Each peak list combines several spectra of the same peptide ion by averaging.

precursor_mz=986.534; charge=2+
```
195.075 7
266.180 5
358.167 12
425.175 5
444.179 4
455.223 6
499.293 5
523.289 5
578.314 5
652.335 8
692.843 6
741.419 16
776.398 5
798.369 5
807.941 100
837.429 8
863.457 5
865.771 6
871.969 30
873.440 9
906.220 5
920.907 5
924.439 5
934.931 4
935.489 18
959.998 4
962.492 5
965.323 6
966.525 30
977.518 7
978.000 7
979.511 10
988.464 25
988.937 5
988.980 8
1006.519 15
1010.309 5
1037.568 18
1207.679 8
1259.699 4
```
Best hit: TQQPPVNAVAPQPVLEQR [90%]
Modifications: none
Molecular formula: C86H142N26O27
Monoisotopic mass: 1971.0538 Da
Matched intensity: 61%
Fragment matches: b3 = 358.167 | b4 = 455.223 | y6 = 741.419 | y15++ = 807.941 | y16-NH3++ = 863.457 | y16++ = 871.969 | b9 = 935.489 | y8 = 966.525 | prec-H2O++ = 977.518 | prec-NH3++ = 978.000 | b10 = 1006.519 | y9 = 1037.568 | y11 = 1207.679

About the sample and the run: Species: Zea mays. Fragmentation = CID.